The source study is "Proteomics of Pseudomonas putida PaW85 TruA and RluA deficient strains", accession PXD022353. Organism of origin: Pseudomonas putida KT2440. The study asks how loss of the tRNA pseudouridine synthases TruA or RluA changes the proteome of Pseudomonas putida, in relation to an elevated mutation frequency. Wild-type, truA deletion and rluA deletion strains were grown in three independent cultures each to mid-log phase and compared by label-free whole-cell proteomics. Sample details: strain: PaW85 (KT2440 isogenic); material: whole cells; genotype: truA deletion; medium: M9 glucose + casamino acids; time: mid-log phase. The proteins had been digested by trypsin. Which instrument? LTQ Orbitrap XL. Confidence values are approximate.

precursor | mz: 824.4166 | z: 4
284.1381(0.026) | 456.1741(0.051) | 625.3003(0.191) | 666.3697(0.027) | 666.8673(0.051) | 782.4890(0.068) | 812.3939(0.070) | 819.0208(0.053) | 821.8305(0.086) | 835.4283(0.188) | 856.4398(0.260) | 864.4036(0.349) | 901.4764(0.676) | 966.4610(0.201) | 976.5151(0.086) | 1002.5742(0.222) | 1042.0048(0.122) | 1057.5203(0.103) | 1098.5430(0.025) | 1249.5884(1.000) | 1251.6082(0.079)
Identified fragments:
ion	m/z
y7	835.4283
y8 +M	966.4610
y10 +PW	1249.5884
y10(2+)	625.3003
b7	782.4890
b11(2+)	666.3697
b16(2+)	901.4764
internal-PW	284.1381
Candidate: RLTQIGLKEEYPGTTNPFPWMSEIMDLK - tentative
Observed mass: 3293.637 Da